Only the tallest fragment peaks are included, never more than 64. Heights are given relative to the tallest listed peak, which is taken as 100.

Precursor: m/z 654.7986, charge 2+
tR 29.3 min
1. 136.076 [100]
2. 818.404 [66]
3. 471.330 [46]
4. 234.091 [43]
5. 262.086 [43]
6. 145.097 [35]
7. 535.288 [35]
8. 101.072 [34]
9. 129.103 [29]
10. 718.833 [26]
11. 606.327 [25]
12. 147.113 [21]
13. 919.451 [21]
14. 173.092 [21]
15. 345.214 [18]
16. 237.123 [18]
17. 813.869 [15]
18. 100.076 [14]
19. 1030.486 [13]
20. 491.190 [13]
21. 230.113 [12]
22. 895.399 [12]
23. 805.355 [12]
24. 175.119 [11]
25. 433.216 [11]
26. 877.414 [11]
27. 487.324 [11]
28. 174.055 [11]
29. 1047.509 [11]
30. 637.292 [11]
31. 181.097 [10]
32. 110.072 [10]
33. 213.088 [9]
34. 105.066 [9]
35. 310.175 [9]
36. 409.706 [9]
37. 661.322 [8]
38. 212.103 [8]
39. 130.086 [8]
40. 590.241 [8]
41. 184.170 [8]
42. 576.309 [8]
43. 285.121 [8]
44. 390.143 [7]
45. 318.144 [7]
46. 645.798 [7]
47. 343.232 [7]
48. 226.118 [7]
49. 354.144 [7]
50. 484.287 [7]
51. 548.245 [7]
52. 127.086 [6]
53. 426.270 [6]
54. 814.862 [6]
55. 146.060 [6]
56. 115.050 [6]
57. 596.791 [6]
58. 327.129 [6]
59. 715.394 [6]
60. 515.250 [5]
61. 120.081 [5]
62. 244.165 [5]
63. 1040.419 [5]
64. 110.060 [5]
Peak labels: 136.08: immonium Y, 818.40: y7, 234.09: a2, 262.09: b2, 535.29: y4, 101.07: immonium Q, 129.10: y1-H2O, 606.33: y5, 147.11: y1, 919.45: y8, 1030.49: y9-NH3, 491.19: b4, 230.11: QT internal, 1047.51: y9, 213.09: PD internal, 310.18: y2, 409.71: y7(2+), 212.10: QT-H2O internal, 130.09: y1-NH3, 390.14: b3, 645.80: parent-H2O(2+), 226.12: PQ internal, 515.25: y9-H2O(2+)
Call: SC(+71.04)QTPDAPQYK
Confidence in the match: 0.75
Could also be: nothing close

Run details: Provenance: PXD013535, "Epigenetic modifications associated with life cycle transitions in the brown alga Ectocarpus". Organism of origin: Ectocarpus siliculosus. Experimental condition: strain: Ec32; material: histones from isolated nuclei; extract: acid-extracted histones, SDS-PAGE gel band, protease digest. The proteins were cleaved with trypsin. Spectra were acquired by HCD fragmentation; the instrument was Q Exactive HF-X.